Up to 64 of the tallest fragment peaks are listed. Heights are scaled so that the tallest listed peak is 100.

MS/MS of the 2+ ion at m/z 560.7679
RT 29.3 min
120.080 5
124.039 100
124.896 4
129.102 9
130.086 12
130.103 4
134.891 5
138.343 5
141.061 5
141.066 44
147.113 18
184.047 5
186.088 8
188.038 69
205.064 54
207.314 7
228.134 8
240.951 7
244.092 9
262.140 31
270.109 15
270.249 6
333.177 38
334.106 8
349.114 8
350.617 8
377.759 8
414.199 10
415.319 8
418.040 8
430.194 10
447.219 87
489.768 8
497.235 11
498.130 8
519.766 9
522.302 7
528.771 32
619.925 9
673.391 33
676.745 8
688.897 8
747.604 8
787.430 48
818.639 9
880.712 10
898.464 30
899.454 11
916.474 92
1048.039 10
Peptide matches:
#1 GM(ox)ENLLNADK [99%]
Modified residues: oxidation on M2 | Calculated monoisotopic mass: 1119.5230 Da | Bonds covered: 7 of 9 | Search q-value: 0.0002 | Protein: Poly(3-hydroxyalkanoate) polymerase subunit PhaC (THSYN_06910, A0A2K8U579) | Protein positions: 25-34 | Neutral mass: 1119.521 Da | Residues whose order the peaks leave open: G1-M2
Peaks accounted for: 147.11 y(1) +K; 262.14 y(2) +D; 333.18 y(3) +A; 447.22 y(4) +N; 673.39 y(6) +LL; 787.43 y(7) +N; 916.47 y(8) +E; 205.06 b(2) +GM(ox); 334.11 b(3) +E; 129.10 y(1)-H2O; 130.09 y(1)-NH3; 430.19 y(4)-NH3; 898.46 y(8)-H2O; 899.45 y(8)-NH3; 141.07 b(2)-CH4SO; 270.11 b(3)-CH4SO; 497.24 b(5)-CH4SO; 528.77 precursor-CH4SO++; 186.09 int NA; 228.13 int NL; 244.09 int EN; 414.20 int LNAD

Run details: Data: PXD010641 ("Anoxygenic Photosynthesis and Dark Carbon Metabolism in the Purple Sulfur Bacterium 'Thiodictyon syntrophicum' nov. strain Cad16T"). The sample comes from Candidatus Thiodictyon syntrophicum str. Cad16. Digestion: trypsin. How were the spectra acquired? On Q Exactive, using HCD.